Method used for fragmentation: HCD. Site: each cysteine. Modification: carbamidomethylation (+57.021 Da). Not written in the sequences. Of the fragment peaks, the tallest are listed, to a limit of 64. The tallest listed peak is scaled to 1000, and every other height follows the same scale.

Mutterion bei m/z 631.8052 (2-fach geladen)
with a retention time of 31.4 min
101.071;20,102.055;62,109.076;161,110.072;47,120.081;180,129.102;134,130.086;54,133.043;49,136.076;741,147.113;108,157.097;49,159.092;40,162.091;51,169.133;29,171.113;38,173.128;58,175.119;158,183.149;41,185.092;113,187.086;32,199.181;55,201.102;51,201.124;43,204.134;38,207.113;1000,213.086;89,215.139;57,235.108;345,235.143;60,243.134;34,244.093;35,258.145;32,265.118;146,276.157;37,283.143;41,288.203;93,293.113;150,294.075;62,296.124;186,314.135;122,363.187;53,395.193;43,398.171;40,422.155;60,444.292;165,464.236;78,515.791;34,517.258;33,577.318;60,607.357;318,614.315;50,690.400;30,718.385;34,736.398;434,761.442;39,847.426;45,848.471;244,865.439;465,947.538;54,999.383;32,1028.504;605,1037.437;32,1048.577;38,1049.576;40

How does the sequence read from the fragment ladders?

Precursor m/z 631.8052, charge 2+, neutral mass 1261.596 Da.

Beginning at water plus a proton (19.018), read the y ions from the C-terminus:
y1 175.119: +156.101 = R
y2 288.203: +113.084 = L/I
y(n) 444.292: +156.089 = a mass that would fit R, or G + V
y(n) 607.357: +163.065 = Y
y(n) 736.398: +129.041 = E
y(n) 865.439: +129.041 = E
y(n) 1028.504: +163.065 = Y
From the final y ion to the full peptide (MH+): 234.10 = a mass that would fit A + Y, or F + S, or H + P

b series read N-terminus first; origin at a proton (1.007):
b2 235.108: +234.101 = a mass that would fit A + Y, or F + S, or H + P
b3 398.171: +163.063 = Y

The steps fix [234.101 Da]YEEY[156.089 Da]LR, where a mass stands for residues that they leave open. Leu and Ile weigh the same, so both are written L.

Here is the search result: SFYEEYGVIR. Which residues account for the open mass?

SF weighs 234.100, for the gap of 234.101.
GV weighs 156.090, for the gap of 156.089.
Its calculated mass is 1261.598 Da, and the precursor gives 1261.596.

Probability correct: 99%
Annotation:
mz,ion
102.055,immonium E
120.081,immonium F
129.102,int GV-CO
136.076,immonium Y
157.097,int GV
175.119,y1
207.113,a2
235.108,b2
265.118,int YE-CO
288.203,y2
293.113,int YE
398.171,b3
422.155,int YEE
444.292,y4
607.357,y5
718.385,y6-H2O
736.398,y6
847.426,y7-H2O
865.439,y7
1028.504,y8
Likely also present: DPTVSALLTSEK (2+), giving y1 147.113, b2 213.086, y2 276.157, b3 314.135, y3 363.187, y4 464.236, y5 577.318, y6 690.400, y7 761.442, y8 848.471, y9 947.538